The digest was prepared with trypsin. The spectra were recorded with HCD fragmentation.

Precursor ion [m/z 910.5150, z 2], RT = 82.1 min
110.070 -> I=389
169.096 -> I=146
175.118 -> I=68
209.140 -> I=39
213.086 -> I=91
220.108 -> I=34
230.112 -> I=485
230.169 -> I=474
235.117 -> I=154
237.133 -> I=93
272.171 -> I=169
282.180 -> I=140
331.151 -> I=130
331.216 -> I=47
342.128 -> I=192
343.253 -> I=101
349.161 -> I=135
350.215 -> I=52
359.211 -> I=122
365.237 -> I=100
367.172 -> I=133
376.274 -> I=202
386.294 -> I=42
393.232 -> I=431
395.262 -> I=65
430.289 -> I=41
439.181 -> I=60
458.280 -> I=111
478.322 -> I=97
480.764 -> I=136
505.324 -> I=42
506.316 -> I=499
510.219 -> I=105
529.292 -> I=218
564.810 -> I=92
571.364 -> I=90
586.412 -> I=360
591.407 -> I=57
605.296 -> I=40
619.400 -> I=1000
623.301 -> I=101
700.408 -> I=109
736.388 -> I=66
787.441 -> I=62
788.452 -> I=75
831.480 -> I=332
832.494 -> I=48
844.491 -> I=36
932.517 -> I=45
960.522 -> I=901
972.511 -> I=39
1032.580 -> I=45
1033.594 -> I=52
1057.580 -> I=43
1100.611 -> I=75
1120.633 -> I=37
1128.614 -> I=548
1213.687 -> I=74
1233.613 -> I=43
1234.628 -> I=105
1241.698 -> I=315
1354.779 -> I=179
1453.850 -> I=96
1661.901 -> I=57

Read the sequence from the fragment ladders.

With m/z 910.5150 and charge 2+, the precursor has a neutral mass of 1819.015 Da.

The b series goes from the N-terminus, and its starting value is a proton (1.007):
b1 393.232: +392.225 = Y with the terminal +229.16
b2 506.316: +113.084 = L/I
b3 619.400: +113.084 = L/I
b5 831.480: +212.080 = possibly D + P (order not shown)
b6 960.522: +129.042 = E
b7 1057.580: +97.058 = P
b8 1128.614: +71.034 = A
b9 1241.698: +113.084 = L/I
b10 1354.779: +113.081 = L/I
b11 1453.850: +99.071 = V
The gap from the last b ion to the whole peptide (MH+, less water) is 348.16, which corresponds to a gap of unknown composition

Sequence with mass gaps: [+229.1629]-YLL[212.080 Da]EPALLV[348.16 Da]. I and L are not distinguished.

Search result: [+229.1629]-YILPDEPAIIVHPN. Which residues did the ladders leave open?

PD accounts for the 212.080 gap (calc. 212.080).
HPN accounts for the 348.16 gap (calc. 348.155).
Peptide mass: 1819.008 Da (calculated).

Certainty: 99%
Identified fragments:
* 110.070 = Imm-H
* 169.096 = internal PA
* 209.140 = internal VH-CO
* 213.086 = y2-NH3
* 230.112 = y2
* 230.169 = whole tag
* 235.117 = internal HP
* 237.133 = internal VH
* 282.180 = internal PAI
* 342.128 = internal PDE
* 349.161 = y3-H2O
* 365.237 = a1
* 367.172 = y3
* 393.232 = b1
* 395.262 = internal PAII
* 439.181 = internal PDEP
* 478.322 = a2
* 506.316 = b2
* 510.219 = internal PDEPA
* 591.407 = a3
* 619.400 = b3
* 623.301 = internal PDEPAI
* 831.480 = b5
* 844.491 = b13++
* 960.522 = b6
* 972.511 = y9-NH3
* 1057.580 = b7
* 1100.611 = a8
* 1128.614 = b8
* 1241.698 = b9
* 1354.779 = b10
* 1453.850 = b11